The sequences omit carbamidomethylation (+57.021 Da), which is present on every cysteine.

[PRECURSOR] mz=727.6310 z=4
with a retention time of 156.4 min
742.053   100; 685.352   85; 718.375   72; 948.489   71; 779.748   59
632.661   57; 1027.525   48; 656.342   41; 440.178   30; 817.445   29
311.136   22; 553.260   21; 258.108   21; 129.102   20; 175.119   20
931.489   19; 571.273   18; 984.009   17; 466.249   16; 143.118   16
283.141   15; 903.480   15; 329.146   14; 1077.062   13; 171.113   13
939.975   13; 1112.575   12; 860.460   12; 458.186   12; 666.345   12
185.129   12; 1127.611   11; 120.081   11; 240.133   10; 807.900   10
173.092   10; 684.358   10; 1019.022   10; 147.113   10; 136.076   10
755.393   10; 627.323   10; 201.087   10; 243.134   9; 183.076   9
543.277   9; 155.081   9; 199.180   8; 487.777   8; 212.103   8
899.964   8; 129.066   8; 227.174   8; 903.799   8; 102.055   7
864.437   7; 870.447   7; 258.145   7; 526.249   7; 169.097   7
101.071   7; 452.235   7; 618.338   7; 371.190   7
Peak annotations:
immonium Q 101.071
a1 102.055
internal AG 129.066
internal AV-CO 143.118
internal PG 155.081
internal AP 169.097
internal AV 171.113
a2 173.092
y1 175.119
b2-H2O 183.076
internal LA 185.129
internal LL-CO 199.180
b2 201.087
internal LL 227.174
internal APA 240.133
internal EL 243.134
b3 258.108
internal AVS 258.145
b4-H2O 311.136
b4 329.146
internal GAEL 371.190
b5-H2O 440.178
y7++ 452.235
b5 458.186
a6 543.277
b6-H2O 553.260
b6 571.273
y17+++ 632.661
y18+++ 656.342
b7-H2O 666.345
b7 684.358
y19+++ 685.352
y20+++ 718.375
y21+++ 742.053
b8 755.393
y22+++ 779.748
y14++ 807.900
y23+++ 817.445
y24+++ 860.460
y15++ 864.437
y16++ 899.964
y17-NH3++ 939.975
y17++ 948.489
y18++ 984.009
y19-NH3++ 1019.022
y19++ 1027.525
y20++ 1077.062
y21++ 1112.575
Proposed peptide: EAGAELLAVSAPALQGSRPGETEENVRR - 99%
Mods: none; Elemental formula: C121H203N39O44; Monoisotopic mass: 2906.4846 Da; Intensity explained: 85%; Cleavages seen: 15 of 27; From protein: ATPase family gene 2 protein homolog B (AFG2B, Q9BVQ7); Order not shown by the fragments: E1-A2, Q15-E21, T22-R27

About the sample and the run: Material from Homo sapiens was analysed. Sample conditions: strain: HCC1937; material: cells; extract: HLA class I bound peptides (immunoprecipitation); method: Q Exactive. Fragmented by HCD.